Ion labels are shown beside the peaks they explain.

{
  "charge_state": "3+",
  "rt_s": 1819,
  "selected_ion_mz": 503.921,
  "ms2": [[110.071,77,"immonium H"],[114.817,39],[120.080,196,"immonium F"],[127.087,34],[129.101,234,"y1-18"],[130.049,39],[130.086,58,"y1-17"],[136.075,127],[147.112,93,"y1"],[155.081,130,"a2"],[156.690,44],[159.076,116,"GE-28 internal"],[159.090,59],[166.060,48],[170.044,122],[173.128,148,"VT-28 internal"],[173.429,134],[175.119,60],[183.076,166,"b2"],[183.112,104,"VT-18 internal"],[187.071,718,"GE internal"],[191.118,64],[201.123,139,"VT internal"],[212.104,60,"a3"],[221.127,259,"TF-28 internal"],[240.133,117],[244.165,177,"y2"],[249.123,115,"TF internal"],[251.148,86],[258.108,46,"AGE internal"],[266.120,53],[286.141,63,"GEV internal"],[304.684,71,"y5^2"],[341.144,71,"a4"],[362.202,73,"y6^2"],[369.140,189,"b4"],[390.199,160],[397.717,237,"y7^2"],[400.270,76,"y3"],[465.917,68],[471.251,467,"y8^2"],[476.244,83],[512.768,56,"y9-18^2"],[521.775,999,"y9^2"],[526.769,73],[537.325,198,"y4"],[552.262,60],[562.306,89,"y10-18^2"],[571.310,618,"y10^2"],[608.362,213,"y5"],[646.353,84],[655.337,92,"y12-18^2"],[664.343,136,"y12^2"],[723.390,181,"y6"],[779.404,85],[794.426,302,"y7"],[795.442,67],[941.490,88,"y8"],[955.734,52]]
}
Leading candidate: [Gln->pyro-Glu]-QAGEVTFADAHRPK (99%)
Mods: cyclisation to pyroglutamate on the N-terminus; Formula: C66H100N20O21; Bonds covered: 11 of 13; Source protein: Serine/arginine-rich splicing factor 5 (SRSF5, Q13243); Species: Homo sapiens; Measured neutral mass: 1508.741 Da

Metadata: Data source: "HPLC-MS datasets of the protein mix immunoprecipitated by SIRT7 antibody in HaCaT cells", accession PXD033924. Sample source (organism): Homo sapiens. The study asks which proteins interact with the deacetylase SIRT7 in human keratinocytes, as part of work on how resveratrol protects skin from radiation injury. SIRT7 was immunoprecipitated from HaCaT cells without irradiation or after 8 Gy X-ray irradiation, and the co-precipitated proteins were identified by LC-MS/MS. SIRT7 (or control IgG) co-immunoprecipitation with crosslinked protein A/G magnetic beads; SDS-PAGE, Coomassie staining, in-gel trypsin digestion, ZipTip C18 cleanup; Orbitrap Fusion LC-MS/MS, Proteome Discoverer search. Recorded for this sample: strain: HaCaT; material: keratinocyte cell lysate; medium: DMEM with 10% fetal bovine serum. Protease used: trypsin. Measured on Orbitrap Fusion (HCD).